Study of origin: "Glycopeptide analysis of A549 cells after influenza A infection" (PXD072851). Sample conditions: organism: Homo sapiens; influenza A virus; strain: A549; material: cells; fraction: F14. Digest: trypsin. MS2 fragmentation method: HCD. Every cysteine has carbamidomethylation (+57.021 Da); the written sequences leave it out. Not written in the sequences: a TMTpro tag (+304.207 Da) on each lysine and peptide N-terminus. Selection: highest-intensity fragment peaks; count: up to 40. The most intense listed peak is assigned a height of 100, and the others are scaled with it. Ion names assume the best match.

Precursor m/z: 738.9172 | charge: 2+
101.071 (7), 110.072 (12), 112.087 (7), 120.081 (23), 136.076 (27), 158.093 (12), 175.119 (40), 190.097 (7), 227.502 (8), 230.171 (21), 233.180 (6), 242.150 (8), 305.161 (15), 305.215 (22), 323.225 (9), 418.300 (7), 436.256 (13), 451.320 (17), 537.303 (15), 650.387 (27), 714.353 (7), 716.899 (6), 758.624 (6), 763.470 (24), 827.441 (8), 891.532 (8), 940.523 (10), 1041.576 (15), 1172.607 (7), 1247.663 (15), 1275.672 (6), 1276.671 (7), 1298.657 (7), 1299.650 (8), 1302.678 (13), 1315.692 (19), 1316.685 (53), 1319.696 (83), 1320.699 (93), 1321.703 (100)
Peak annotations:
  175.12 y1
  714.35 y5
  827.44 y6
  940.52 y7
  1041.58 y8
  436.26 b1
  537.30 b2
  650.39 b3
  763.47 b4
  891.53 b5
  158.09 y1-NH3
  305.16 y2-NH3
  101.07 imm(Q)
  112.09 imm(R-NH3)
  120.08 imm(F)
  136.08 imm(Y)
  305.22 cleaved tag
Candidate: MTILQTYFR
Estimated probability: 0.99
Could also be: n/a
Molecular formula: C62[13C]7H110N14[15N]2O17S; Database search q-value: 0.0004; Protein match: V-type proton ATPase subunit G 1 (ATP6V1G1, O75348); Organism: Homo sapiens; Stretches of unproven order: T6-F8